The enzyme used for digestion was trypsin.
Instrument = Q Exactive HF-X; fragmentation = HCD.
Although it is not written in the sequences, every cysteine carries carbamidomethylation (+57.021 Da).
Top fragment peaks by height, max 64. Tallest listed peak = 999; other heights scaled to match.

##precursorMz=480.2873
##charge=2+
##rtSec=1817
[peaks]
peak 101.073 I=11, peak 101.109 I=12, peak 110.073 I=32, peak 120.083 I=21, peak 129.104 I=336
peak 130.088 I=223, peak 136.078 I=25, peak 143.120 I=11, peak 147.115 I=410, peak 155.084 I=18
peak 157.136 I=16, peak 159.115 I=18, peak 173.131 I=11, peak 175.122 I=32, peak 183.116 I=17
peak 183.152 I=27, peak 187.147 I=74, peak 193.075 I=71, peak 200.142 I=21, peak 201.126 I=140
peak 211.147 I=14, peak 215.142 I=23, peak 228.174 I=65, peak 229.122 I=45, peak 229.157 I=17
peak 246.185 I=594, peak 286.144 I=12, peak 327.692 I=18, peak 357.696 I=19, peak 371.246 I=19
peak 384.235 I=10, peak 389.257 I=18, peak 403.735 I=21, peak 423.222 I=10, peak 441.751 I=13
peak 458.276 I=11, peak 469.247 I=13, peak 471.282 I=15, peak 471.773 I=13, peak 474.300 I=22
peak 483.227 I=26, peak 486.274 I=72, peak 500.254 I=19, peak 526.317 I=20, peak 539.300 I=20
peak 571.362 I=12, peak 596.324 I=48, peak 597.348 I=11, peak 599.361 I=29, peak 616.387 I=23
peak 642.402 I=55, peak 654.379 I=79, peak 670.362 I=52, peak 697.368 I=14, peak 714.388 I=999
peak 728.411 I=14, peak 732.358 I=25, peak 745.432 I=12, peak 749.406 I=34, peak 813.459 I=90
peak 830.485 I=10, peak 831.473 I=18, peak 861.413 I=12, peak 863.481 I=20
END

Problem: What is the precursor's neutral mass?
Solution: First m/z − 1.00728, then × 2: 958.560 Da.

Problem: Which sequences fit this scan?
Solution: TIRDIDVK (firm)

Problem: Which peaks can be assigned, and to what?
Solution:
b6	714.388
y2	246.185
y1	147.115
y1-18	129.104
y1-17	130.088
internal-DI-28	201.126
b7	813.459
a2	187.147
b4	486.274
y2-18	228.174
internal-DI	229.122
b5	599.361
b2	215.142
y4	474.300
b3	371.246
internal-RDID	500.254
b6(2+)	357.696
y2-17	229.157
parent-18(2+)	471.282
y6-17	728.411
b6-17	697.368
b4-17	469.247
parent-17(2+)	471.773
a5	571.362
immonium K	101.109
y6	745.432
a4	458.276

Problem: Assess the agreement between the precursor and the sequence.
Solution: Computed m/z 480.2796, giving +15.9 ppm error.

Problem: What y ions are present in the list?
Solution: y1, y2, y4 and y6.

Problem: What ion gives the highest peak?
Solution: Identity of m/z 714.388: b6 - the first 6 residues (TIRDID), charge 1+.

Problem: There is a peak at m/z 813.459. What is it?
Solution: At m/z 813.459 the ion is b7, which denotes the first 7 residues (TIRDIDV), charge 1+.